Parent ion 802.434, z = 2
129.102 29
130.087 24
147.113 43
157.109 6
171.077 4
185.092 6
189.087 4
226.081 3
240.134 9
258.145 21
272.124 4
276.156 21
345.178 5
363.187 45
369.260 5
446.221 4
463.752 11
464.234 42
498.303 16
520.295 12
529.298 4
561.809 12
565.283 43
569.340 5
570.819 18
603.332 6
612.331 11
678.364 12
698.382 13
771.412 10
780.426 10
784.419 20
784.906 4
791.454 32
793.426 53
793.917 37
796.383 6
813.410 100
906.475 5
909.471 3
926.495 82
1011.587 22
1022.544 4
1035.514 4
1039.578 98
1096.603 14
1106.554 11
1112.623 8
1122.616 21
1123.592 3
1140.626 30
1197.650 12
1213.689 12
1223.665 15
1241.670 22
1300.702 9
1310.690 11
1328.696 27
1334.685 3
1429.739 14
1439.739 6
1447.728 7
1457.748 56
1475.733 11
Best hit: RLVEAEDLLTTSEK
Estimated probability: 99%
Elemental formula: C68H118N18O26; Monoisotopic mass: 1602.8465 Da; Share of listed intensity explained: 89%; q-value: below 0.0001; Source protein: Heme oxygenase-like protein (SMACR_02567, A0A8S8ZVN9); Species: Sordaria macrospora; Neutral mass: 1602.853 Da; Stretches of unproven order: R1-L2
Fragment assignments: 813.410 [b7]; 1039.578 [b9]; 926.495 [b8]; 1457.748 [b13]; 793.426 [precursor-H2O++]; 363.187 [y3]; 147.113 [y1]; 565.283 [y5]; 464.234 [y4]; 793.917 [precursor-NH3++]; 791.454 [y7]; 1140.626 [b10]; 129.102 [y1-H2O]; 1328.696 [b12]; 130.087 [y1-NH3]; 1241.670 [b11]; 1011.587 [a9]; 258.145 [y2-H2O]; 1122.616 [b10-H2O]; 276.156 [y2]; 570.819 [b10++]; 498.303 [b4]; 1223.665 [b11-H2O]; 1429.739 [y13-H2O]; 698.382 [b6]; 561.809 [b10-H2O++]; 678.364 [y6]; 520.295 [b9++]; 1310.690 [b12-H2O]; 463.752 [b8++]; 612.331 [b11-H2O++]; 1106.554 [y10]; 1300.702 [a12]; 1112.623 [a10]; 796.383 [b7-NH3]; 1439.739 [b13-H2O]; 569.340 [b5]; 369.260 [b3]; 906.475 [y8]; 345.178 [y3-H2O]; 446.221 [y4-H2O]; 1022.544 [b9-NH3]; 171.077 [int TS-H2O]; 1035.514 [y9]; 189.087 [int TS]; 1123.592 [b10-NH3]; 1334.685 [y12]; 909.471 [b8-NH3]

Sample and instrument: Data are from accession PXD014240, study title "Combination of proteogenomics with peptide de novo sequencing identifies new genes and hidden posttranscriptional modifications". The sample was prepared from Sordaria macrospora. The proteins underwent trypsin digestion.